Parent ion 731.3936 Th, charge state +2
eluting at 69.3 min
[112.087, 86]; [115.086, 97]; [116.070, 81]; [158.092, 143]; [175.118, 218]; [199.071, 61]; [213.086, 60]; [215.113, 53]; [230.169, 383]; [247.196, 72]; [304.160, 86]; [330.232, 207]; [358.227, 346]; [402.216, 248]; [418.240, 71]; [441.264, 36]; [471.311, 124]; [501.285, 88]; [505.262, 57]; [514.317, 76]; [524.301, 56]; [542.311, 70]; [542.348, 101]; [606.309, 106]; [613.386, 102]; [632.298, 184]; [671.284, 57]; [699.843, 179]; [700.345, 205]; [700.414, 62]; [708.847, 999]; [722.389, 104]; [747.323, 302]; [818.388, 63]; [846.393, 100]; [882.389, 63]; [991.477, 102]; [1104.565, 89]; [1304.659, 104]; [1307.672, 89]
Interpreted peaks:
175.118,y1 +R
418.240,y4 +SVG
991.477,y10
1104.565,y11 +I
358.227,b1 +(tmt)-Q
471.311,b2 +I
542.348,b3 +A
613.386,b4 +A
700.414,b5 +S
158.092,y1-NH3
215.113,y2-NH3
330.232,a1
722.389,p-H2O++
112.087,imm. R-NH3
230.169,intact tag
Peptide call: (tmt)-QIAASSQESVGR
P(correct): 99%
Other possibilities: none found
Mods: a TMT 6/10/11-plex tag on the N-terminus
Formula: C57[13C]4H105N18[15N]O22
Calculated monoisotopic mass: 1460.7786 Da
Cleavages seen: 7 of 11
Observed mass: 1460.773 Da

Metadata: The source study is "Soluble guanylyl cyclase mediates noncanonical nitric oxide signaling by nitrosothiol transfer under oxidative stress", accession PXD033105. Species in the dataset: Mus musculus and Rattus norvegicus. Cleavage enzyme: trypsin. Acquisition was done on Q Exactive HF.